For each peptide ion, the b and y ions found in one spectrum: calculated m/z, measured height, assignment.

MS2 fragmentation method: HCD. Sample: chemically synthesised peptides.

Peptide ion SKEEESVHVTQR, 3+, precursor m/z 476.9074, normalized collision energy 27
607.294[999](y10^2) 320.680[375](y5^2) 216.134[312](b2)
503.294[312](y4) 404.225[250](y3) 463.714[250](b8^2)
542.773[250](y9^2) 640.353[156](y5) 478.251[125](y8^2)
413.730[94](y7^2) 345.177[62](b3) 789.362[62](b7)
175.119[31](y1) 513.249[31](b9^2)

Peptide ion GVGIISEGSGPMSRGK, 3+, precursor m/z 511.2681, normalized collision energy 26
688.354[999](y14^2) 603.301[679](y12^2) 954.489[440](b11)
546.759[340](y11^2) 157.097[100](b2) 876.436[90](y9)
214.119[80](b3) 327.203[80](b4) 438.721[70](y9^2)
1092.510[70](y11) 147.113[60](y1) 503.243[60](y10^2)
659.843[60](y13^2) 675.361[50](y6) 732.382[30](y7)
578.308[20](y5) 800.415[20](b9) 447.267[10](y4)
1005.478[10](y10) 1205.594[10](y12)

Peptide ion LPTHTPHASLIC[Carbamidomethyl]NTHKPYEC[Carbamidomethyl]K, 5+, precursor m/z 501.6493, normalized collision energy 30
696.302[999](y5) 471.743[714](b9^2) 307.143[523](y2)
668.792[476](y10^2) 147.113[380](y1) 588.777[333](y9^2)
825.392[333](y13^2) 528.285[285](b10^2) 574.276[285](y14^3)
211.144[238](b2) 531.755[143](y8^2) 860.911[143](y14^2)
348.655[95](y5^2) 685.996[95](y17^3) 725.334[95](y11^2)
824.397[95](y6) 977.967[95](y16^2)

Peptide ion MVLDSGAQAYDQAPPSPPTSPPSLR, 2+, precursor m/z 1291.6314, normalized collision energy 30
1232.663[999](y12) 951.526[569](y9) 569.341[280](y5)
1303.700[110](y13) 1135.611[100](y11) 873.413[80](b9)
1350.599[80](b13) 616.835[50](y12^2) 656.373[50](y6)
802.376[50](b8) 1546.786[50](y15) 175.119[40](y1)
674.318[40](b7) 854.473[40](y8) 1431.759[40](y14)
1709.849[40](y16) 231.116[30](b2) 472.288[30](y4)
1036.477[30](b10) 1038.558[30](y10) 1780.886[30](y17)
1151.504[20](b11) 1279.562[20](b12)

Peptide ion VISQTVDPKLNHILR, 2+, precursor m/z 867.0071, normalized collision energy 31
990.621[999](y8) 760.931[290](y13^2) 1105.648[260](y9)
495.814[210](y8^2) 213.160[130](b2) 743.393[130](b7)
1204.716[110](y10) 1305.764[110](y11) 175.119[90](y1)
529.298[80](b5) 652.389[80](y5) 653.385[80](y11^2)
1520.854[70](y13) 765.473[60](y6) 817.473[50](y14^2)
288.203[40](y2) 300.192[40](b3) 538.346[40](y4)
717.415[40](y12^2) 401.287[30](y3) 428.250[30](b4)
553.327[20](y9^2) 602.862[20](y10^2) 893.568[20](y7)
1558.895[20](b14) 447.288[10](y7^2) 628.366[10](b6)
1081.625[10](b10) 1433.822[10](y12) 1445.811[10](b13)

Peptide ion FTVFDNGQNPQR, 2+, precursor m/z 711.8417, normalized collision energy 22
1075.492[999](y9) 400.230[827](y3) 928.423[723](y8)
587.784[655](y10^2) 514.273[413](y4) 813.396[413](y7)
699.353[379](y6) 249.123[344](b2) 1174.560[276](y10)
538.249[241](y9^2) 348.192[207](b3) 175.119[172](y1)
610.287[172](b5) 1023.453[172](b9) 495.260[138](b4)
638.307[103](y11^2) 642.332[103](y5) 303.178[69](y2)
724.330[69](b6) 909.410[69](b8) 781.352[34](b7)
1248.564[34](b11)

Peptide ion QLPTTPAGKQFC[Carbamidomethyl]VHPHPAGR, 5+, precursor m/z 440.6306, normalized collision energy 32
400.230[999](y4) 634.342[829](y6) 553.616[569](y15^3)
200.619[320](y4^2) 317.675[260](y6^2) 303.178[230](y3)
589.288[230](y10^2) 521.265[210](y14^3) 653.317[180](y11^2)
745.875[180](y13^2) 242.150[150](b2) 771.401[150](y7)
440.250[140](b4) 386.204[130](y7^2) 497.586[120](y13^3)
781.394[120](y14^2) 537.289[110](y5) 175.119[80](y1)
269.148[80](y5^2) 829.920[80](y15^2) 232.140[70](y2)
515.754[70](y9^2) 587.298[70](y16^3) 717.365[70](y12^2)
478.579[30](y12^3) 1030.500[30](y9) 766.409[20](b8)
870.469[20](y8) 900.454[20](b16^2) 1177.568[20](y10)
339.203[10](b3)

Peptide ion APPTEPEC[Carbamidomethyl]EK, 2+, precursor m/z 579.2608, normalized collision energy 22
543.742[999](y9^2) 989.424[999](y8) 169.097[619](b2)
495.216[529](y8^2) 662.281[230](y5) 496.240[160](b5)
892.372[60](y7) 266.150[40](b3) 367.198[40](b4)
791.324[40](y6) 436.186[10](y3)